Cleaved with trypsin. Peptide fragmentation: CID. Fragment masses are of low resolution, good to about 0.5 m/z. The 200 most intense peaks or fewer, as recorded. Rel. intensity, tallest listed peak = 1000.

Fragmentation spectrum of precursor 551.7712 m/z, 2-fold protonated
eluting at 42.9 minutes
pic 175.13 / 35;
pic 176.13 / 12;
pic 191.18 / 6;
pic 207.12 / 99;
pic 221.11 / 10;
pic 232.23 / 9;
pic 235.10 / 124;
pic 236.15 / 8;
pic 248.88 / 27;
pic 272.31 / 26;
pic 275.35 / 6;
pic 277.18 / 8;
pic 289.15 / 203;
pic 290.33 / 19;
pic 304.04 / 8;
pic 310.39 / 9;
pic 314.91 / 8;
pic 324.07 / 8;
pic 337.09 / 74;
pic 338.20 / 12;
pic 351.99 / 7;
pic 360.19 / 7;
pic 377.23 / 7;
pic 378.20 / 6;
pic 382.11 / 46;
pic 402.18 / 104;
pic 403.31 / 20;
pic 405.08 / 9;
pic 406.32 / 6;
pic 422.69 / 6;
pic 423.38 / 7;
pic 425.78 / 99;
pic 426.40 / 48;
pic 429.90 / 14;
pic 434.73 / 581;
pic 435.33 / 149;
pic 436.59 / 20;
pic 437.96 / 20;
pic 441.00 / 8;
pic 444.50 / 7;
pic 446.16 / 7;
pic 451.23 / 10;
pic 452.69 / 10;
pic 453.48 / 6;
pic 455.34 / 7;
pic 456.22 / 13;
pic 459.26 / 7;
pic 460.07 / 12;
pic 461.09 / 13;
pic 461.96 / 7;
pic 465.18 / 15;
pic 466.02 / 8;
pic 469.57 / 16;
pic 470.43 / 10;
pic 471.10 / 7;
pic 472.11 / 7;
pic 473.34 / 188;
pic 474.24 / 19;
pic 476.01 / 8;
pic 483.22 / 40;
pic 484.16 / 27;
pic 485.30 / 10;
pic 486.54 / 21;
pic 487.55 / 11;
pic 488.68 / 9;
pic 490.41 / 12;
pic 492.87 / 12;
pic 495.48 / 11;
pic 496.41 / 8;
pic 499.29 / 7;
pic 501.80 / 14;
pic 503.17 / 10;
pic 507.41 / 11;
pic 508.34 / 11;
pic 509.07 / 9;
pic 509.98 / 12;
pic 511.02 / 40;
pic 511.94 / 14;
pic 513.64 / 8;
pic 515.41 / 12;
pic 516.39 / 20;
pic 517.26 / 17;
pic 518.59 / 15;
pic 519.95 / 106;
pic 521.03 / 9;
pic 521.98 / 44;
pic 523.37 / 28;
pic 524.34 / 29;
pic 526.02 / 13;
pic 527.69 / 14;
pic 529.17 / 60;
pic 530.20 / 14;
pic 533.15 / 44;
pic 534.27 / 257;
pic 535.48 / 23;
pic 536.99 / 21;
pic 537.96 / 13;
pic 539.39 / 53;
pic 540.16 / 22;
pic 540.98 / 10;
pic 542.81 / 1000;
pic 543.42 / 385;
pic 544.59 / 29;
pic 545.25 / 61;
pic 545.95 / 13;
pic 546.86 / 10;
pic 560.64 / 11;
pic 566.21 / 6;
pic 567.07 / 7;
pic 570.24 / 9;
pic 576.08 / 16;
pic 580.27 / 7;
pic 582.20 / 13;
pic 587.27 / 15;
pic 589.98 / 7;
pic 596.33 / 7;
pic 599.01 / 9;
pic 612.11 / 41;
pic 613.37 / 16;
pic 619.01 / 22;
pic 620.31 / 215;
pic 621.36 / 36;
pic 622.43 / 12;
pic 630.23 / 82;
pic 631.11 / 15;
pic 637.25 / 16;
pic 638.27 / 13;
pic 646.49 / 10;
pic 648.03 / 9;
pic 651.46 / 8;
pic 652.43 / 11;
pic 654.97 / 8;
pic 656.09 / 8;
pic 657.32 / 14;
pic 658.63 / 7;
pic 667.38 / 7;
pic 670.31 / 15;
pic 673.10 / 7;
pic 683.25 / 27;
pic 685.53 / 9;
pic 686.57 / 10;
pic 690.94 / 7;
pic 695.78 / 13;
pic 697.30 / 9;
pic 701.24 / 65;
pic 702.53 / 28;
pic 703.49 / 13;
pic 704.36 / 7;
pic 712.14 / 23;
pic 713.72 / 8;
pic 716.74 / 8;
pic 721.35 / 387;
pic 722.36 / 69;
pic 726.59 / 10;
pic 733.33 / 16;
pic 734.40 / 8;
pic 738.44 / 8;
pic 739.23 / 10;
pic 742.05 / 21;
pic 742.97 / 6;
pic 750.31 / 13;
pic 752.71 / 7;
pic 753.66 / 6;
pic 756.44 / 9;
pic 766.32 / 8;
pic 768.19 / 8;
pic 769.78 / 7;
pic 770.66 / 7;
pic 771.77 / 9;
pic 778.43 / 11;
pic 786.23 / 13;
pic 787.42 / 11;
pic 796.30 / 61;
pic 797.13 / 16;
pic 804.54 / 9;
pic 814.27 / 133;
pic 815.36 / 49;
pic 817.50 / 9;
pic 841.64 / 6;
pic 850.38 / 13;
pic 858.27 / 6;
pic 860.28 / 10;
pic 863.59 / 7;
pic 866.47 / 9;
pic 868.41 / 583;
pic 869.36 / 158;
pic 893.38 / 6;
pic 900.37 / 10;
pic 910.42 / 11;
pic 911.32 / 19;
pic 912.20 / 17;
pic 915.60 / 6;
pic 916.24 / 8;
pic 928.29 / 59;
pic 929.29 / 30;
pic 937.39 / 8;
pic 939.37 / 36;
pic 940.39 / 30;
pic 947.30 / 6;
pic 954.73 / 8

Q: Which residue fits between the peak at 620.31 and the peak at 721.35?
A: Subtraction gives 101.04, which matches the residue mass of threonine (T) (101.05).

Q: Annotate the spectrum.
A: 175.13 -> y1 +R, 289.15 -> y2 +N, 402.18 -> y3 +L, 473.34 -> y4 +A, 620.31 -> y5 +M(ox), 721.35 -> y6 +T, 868.41 -> y7 +F, 434.73 -> y7^2, 939.37 -> y8 +A, 235.10 -> b2 +YA, 382.11 -> b3 +F, 483.22 -> b4 +T, 630.23 -> b5 +M(ox), 701.24 -> b6 +A, 814.27 -> b7 +L, 425.78 -> y7-H2O^2, 683.25 -> b6-H2O, 796.30 -> b7-H2O, 207.12 -> a2, 542.81 -> prec-H2O^2, 403.31 -> y3 isotope, 474.24 -> y4 isotope, 621.36 -> y5 isotope, 631.11 -> b5 isotope, 722.36 -> y6 isotope, 797.13 -> b7-H2O isotope, 815.36 -> b7 isotope, 869.36 -> y7 isotope

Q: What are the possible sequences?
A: YAFTM(ox)ALNR (secure)